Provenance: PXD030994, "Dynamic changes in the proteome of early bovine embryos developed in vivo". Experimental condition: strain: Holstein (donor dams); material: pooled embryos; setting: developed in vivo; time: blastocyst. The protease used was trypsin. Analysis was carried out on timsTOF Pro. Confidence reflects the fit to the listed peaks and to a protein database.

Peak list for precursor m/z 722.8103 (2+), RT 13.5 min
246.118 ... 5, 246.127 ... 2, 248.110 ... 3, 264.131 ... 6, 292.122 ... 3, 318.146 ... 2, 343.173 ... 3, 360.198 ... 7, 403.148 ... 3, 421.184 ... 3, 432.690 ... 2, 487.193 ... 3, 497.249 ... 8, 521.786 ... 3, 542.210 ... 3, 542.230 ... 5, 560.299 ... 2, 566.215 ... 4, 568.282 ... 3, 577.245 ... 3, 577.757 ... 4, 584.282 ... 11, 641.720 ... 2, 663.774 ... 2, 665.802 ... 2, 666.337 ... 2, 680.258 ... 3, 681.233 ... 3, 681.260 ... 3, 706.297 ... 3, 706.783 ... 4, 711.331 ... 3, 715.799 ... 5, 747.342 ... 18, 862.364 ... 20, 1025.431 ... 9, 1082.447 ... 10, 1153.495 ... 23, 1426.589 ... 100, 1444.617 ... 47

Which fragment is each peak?
264.131 -> a2+, 292.122 -> b2+, 343.173 -> y3-NH3+, 360.198 -> y3+, 403.148 -> b4-NH3+, 497.249 -> y4+, 566.215 -> b5-NH3+, 577.245 -> y10++, 584.282 -> y5+, 680.258 -> b6-H2O+, 681.233 -> b6-NH3+, 747.342 -> y6+, 862.364 -> y7+, 1025.431 -> y8+, 1082.447 -> y9+, 1153.495 -> y10+

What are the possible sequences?
QYAGYDYSHQGR (prob. 99%)

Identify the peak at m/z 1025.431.
Ion y8+ is the peak at m/z 1025.431: the last 8 residues (YDYSHQGR), charge 1+.

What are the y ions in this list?
y3, y4, y5, y6, y7, y8, y9 and y10.

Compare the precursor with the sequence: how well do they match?
From the calculated m/z, 722.8156, an error of -7.4 ppm follows.

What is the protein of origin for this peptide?
Protein YIPF5 (YIPF5, Q5E9E8), residues 38 to 49.